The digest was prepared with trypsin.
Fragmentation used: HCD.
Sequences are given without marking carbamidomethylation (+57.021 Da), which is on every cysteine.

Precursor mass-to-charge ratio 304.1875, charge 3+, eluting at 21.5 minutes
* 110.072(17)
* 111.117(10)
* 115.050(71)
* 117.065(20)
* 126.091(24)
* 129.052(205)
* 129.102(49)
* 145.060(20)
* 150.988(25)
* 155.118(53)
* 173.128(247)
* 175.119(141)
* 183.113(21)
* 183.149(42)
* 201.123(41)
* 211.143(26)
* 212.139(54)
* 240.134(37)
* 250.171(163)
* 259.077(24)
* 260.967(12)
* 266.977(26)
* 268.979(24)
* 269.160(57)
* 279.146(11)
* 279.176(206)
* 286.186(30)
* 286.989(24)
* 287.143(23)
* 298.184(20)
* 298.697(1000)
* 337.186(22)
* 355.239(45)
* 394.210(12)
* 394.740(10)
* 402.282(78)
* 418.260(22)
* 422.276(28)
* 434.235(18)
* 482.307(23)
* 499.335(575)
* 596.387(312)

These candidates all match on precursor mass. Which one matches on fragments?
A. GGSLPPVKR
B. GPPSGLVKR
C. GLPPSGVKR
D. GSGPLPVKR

The answer is GGSLPPVKR, option A.

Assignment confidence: confident
Fragment ions: 115.050 b2+, 117.065 GS-CO internal, 145.060 GS internal, 173.128 SL-CO internal, 175.119 y1+, 183.113 SL-H2O internal, 183.149 LP-CO internal, 201.123 SL internal, 211.143 LP internal, 250.171 y4++, 286.186 y2-NH3+, 298.184 precursor-H2O+++, 298.697 y5++, 355.239 y6++, 394.210 b5-H2O+, 402.282 y3+, 418.260 y8-H2O++, 422.276 PPVK internal, 482.307 y4-NH3+, 499.335 y4+, 596.387 y5+